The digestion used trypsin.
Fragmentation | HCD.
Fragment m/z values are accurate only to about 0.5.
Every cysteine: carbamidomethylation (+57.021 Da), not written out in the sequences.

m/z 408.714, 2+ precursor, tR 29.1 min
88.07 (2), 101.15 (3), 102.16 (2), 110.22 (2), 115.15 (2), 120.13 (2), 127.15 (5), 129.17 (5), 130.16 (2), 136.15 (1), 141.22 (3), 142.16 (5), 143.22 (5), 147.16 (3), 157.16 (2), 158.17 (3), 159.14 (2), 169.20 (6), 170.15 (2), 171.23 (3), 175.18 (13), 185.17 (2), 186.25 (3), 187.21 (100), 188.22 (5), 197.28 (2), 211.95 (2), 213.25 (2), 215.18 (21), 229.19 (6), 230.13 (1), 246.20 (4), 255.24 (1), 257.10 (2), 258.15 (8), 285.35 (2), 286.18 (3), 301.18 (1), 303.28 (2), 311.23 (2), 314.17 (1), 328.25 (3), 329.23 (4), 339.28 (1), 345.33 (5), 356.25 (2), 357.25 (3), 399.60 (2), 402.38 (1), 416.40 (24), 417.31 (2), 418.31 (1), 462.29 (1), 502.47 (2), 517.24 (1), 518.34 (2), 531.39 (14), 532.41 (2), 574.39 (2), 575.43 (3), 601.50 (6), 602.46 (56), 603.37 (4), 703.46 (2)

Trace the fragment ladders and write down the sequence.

Since the precursor at m/z 408.714 has charge 2+, its neutral mass is 815.413 Da.

y series from the C-terminal end, starting value H2O + H+ (19.018):
y1 175.18: +156.16 = R
y2 246.20: +71.02 = A
y3 345.33: +99.13 = V
y4 416.40: +71.07 = A
y5 531.39: +114.99 = D
y6 602.46: +71.07 = A
Remaining mass between the last y ion and MH+: 213.96 = possibly D + V, or L/I + T

b ladder (N-terminus first), start = proton (1.007):
b2 215.18: +214.17 = possibly D + V, or L/I + T
b3 286.18: +71.00 = A

These singly charged ions give only part of the sequence: [gap 214.17]ADAVAR.

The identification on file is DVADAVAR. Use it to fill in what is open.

214.17 Da is DV, whose residues add up to 214.095.
The peptide's calculated mass is 815.414 Da.

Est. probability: 99%
Labelled peaks:
ion	m/z
y1-H2O	157.16
y1-NH3	158.17
y1	175.18
a2	187.21
b2	215.18
y2-NH3	229.19
y2	246.20
a3	258.15
b3	286.18
y3-NH3	328.25
y3	345.33
y4	416.40
y4+i	417.31
y5	531.39
y5+i	532.41
y6	602.46
y6+i	603.37